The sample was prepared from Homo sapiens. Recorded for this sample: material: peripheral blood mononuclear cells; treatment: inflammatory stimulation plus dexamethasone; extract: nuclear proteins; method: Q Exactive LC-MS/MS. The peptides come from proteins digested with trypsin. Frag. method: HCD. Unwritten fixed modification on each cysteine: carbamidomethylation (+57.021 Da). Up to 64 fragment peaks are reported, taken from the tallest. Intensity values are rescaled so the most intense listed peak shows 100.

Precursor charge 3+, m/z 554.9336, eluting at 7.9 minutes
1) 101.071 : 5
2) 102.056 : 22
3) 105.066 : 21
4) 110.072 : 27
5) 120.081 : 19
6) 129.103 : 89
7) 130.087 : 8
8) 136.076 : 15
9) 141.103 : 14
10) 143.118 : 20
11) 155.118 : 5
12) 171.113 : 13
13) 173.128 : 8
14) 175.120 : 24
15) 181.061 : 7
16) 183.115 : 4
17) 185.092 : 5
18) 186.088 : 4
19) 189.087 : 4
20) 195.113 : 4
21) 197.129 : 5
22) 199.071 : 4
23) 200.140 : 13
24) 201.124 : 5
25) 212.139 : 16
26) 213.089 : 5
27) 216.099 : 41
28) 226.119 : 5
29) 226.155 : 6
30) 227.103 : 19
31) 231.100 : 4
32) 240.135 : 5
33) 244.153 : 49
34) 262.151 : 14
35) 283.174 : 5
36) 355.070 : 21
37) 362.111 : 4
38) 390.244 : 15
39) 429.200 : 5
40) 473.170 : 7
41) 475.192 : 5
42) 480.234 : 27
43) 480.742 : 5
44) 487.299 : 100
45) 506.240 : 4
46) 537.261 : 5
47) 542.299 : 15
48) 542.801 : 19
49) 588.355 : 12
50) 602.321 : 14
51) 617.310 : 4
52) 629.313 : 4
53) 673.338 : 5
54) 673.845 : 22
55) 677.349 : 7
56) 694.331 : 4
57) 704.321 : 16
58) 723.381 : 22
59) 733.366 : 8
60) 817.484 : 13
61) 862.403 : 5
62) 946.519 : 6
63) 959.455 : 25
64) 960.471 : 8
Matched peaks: 102.06 (imm(E)); 175.12 (y1); 212.14 (b2-CH4SO); 244.15 (y4++); 262.15 (y2); 390.24 (y3); 429.20 (int(GLEE)); 473.17 (int(PEMD)); 480.23 (y8++); 487.30 (y4); 602.32 (y5); 694.33 (y12++); 704.32 (b6); 733.37 (y6); 862.40 (y7); 959.46 (y8)
Proposed sequence: M[Oxidation]KGLEEPEMDPKSR 99%
Elemental formula: C68H115N19O25S2
Matched intensity: 38%
Bond coverage: 9 of 13
From protein: Heterogeneous nuclear ribonucleoprotein U-like protein 2 (HNRNPUL2, Q1KMD3)
Residues: 495-508